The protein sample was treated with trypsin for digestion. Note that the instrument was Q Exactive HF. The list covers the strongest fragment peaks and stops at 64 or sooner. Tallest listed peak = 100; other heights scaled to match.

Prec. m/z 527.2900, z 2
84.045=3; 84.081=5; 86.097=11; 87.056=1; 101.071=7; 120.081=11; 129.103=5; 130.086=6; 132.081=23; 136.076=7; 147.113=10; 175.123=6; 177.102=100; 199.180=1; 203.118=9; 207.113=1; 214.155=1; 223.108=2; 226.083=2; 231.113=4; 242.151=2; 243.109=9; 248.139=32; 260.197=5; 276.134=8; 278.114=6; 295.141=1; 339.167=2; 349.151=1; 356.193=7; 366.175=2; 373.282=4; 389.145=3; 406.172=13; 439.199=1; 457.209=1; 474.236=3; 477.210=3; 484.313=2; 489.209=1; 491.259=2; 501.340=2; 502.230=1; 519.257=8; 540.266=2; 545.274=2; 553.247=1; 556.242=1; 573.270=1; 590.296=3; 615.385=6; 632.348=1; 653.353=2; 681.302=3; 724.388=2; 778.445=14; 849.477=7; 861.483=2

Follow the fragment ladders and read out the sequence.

Charge 2+ and m/z 527.2900 put the neutral mass of the precursor at 1052.565 Da.

From the C-terminus, the y series, with water plus one proton (19.018) as its origin:
y1 147.113: +128.095 = K
y2 260.197: +113.084 = L/I
y3 373.282: +113.085 = L/I
y4 501.340: +128.058 = Q
y5 615.385: +114.045 = N
y6 778.445: +163.060 = Y
y7 849.477: +71.032 = A
What is left from the last y ion to MH+: 204.10 = F with the terminal +57.02

b series, N-terminal end first, starting from the mass of a proton (1.007):
b2 276.134: +275.127 = a gap consistent with F + Q, or K + M(+15.99)
b3 439.199: +163.065 = Y
b4 553.247: +114.048 = N
b5 681.302: +128.055 = Q
What remains between the final b ion and the whole peptide (MH+, less water)? 354.26 = a stretch of undetermined residues

The peptide assignment is (+57.02)-FAYNQLIK, for which the calculated mass is 1052.565 Da. The masses do not tell L from I, so that choice is not read from the ladders.

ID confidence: probable
Interpreted peaks:
mz,ion
147.113,y1
260.197,y2
373.282,y3
501.340,y4
615.385,y5
778.445,y6
849.477,y7
276.134,b2
439.199,b3
553.247,b4
681.302,b5
129.103,y1-H2O
130.086,y1-NH3
484.313,y4-NH3
177.102,a1
248.139,a2
214.155,int. QL-CO
242.151,int. QL
243.109,int. NQ
278.114,int. YN
349.151,int. AYN
356.193,int. NQL
406.172,int. YNQ
477.210,int. AYNQ
519.257,int. YNQL
84.045,imm Q-NH3
84.081,imm K-NH3
86.097,imm L/I
87.056,imm N
101.071,imm Q
120.081,imm F
136.076,imm Y